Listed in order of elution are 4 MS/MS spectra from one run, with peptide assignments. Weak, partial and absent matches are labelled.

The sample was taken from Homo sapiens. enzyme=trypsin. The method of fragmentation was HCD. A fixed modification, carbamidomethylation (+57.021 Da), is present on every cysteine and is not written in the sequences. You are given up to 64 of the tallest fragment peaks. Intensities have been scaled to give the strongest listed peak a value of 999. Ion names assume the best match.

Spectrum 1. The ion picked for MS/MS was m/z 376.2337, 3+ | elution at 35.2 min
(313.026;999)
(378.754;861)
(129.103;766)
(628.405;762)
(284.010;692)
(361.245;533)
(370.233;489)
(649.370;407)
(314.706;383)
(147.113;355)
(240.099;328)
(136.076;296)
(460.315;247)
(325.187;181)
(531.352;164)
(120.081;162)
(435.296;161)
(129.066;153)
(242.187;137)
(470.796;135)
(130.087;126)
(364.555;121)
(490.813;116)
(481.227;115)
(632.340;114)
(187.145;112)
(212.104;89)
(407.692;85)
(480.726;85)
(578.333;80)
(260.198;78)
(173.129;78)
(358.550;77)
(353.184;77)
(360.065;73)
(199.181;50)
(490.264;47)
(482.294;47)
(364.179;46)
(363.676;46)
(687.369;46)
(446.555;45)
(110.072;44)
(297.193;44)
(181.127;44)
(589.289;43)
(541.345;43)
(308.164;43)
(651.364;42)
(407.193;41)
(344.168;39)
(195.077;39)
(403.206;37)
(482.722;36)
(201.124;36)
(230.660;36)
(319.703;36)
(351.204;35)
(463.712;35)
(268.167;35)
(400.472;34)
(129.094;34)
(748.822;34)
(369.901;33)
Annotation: {"147.113": "y1 +K", "260.198": "y2 +I", "361.245": "y3 +T", "181.127": "y3(2+)", "460.315": "y4 +V", "230.660": "y4(2+)", "531.352": "y5 +A", "628.405": "y6 +P", "314.706": "y6(2+)", "378.754": "y7(2+) +K", "435.296": "y8(2+) +I", "129.103": "y1-H2O", "130.087": "y1-NH3", "242.187": "y2-H2O", "490.813": "y9-NH3(2+)", "240.099": "b2-H2O", "353.184": "b3-H2O", "578.333": "b5-H2O", "649.370": "b6-H2O", "325.187": "b6-H2O(2+)", "370.233": "precursor-H2O(3+)", "173.129": "int. VT-CO", "201.124": "int. VT", "268.167": "int. PAV", "297.193": "int. KPA"}
Top candidate: Q[Deamidated]QIKPAVTIK
Assignment confidence: 0.75
Not ruled out: QQ[Deamidated]IKPAVTIK - 0.20

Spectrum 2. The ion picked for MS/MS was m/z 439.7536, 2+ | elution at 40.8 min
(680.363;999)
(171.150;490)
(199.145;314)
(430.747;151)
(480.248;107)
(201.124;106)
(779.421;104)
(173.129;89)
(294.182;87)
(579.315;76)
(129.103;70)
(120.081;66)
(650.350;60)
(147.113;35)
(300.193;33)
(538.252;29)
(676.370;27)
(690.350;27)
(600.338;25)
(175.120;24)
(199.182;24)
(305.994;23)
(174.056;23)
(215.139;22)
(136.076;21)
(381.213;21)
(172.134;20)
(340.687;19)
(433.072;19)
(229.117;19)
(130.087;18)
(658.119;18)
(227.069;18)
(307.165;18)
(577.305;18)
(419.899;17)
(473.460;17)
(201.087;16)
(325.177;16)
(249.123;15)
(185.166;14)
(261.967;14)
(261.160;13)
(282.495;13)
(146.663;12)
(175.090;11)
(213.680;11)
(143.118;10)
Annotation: {"147.113": "y1 +K", "294.182": "y2 +F", "480.248": "y4 +GQ[Deamidated]", "579.315": "y5 +V", "680.363": "y6 +T", "340.687": "y6(2+)", "199.145": "b2 +VV", "300.193": "b3 +T", "129.103": "y1-H2O", "130.087": "y1-NH3", "381.213": "y7-H2O(2+)", "171.150": "a2", "430.747": "precursor-H2O(2+)", "173.129": "int. VT-CO", "201.124": "int. VT", "120.081": "immonium F"}
Top candidate: VVTVGQ[Deamidated]FK
Assignment confidence: 0.99

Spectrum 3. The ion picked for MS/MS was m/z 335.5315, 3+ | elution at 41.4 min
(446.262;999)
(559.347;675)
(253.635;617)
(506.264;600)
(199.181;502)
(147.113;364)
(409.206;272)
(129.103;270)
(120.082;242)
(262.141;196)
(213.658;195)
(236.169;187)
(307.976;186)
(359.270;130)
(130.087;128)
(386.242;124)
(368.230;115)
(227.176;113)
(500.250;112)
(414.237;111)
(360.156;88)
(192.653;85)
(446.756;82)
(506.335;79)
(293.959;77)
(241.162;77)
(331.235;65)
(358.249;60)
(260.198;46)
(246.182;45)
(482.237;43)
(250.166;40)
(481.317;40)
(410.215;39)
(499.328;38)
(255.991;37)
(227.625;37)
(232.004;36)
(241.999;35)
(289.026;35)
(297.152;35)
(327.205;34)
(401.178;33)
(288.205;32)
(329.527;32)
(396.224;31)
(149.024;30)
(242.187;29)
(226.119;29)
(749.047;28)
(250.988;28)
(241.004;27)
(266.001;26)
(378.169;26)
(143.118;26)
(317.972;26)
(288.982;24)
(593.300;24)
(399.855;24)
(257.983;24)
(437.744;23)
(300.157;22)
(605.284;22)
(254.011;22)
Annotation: {"147.113": "y1 +K", "262.141": "y2 +D", "409.206": "y3 +F", "506.264": "y4 +P", "253.635": "y4(2+)", "593.300": "y5 +S", "297.152": "y5(2+)", "242.187": "b2 +IK", "499.328": "b5 +GLS", "250.166": "b5(2+)", "129.103": "y1-H2O", "130.087": "y1-NH3", "437.744": "y8-NH3(2+)", "481.317": "b5-H2O", "241.162": "b5-H2O(2+)", "329.527": "precursor-H2O(3+)", "360.156": "int. PFD", "386.242": "int. KGLS", "120.082": "immonium F"}
Top candidate: IKGLSPFDK
Assignment confidence: 0.99

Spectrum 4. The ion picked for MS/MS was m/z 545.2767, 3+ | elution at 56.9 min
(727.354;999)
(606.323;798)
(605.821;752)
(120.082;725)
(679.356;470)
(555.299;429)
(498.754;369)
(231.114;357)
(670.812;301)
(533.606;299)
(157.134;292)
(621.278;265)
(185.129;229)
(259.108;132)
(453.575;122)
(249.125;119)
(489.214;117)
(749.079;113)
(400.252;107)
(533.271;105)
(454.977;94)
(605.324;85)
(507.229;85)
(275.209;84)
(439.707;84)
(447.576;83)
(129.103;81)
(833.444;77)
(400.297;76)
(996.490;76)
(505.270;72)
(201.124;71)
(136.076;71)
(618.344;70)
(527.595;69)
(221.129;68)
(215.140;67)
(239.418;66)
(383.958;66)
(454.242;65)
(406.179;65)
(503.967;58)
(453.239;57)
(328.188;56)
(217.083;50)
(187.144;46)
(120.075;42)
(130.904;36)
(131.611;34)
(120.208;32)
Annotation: {"275.209": "y2 +KK", "505.270": "y4 +DD", "618.344": "y5 +L", "833.444": "y7 +NT", "996.490": "y8 +Y", "498.754": "y8(2+)", "555.299": "y9(2+) +L", "605.821": "y10(2+) +T", "679.356": "y11(2+) +F", "453.239": "y11(3+)", "129.103": "y1-H2O", "259.108": "b2-H2O", "406.179": "b3-H2O", "507.229": "b4-H2O", "249.125": "a2", "120.082": "immonium F", "136.076": "immonium Y", "606.323": "y10(2+)+i"}
Top candidate: Q[Deamidated]FFTLYNTLDDKK
Assignment confidence: 0.99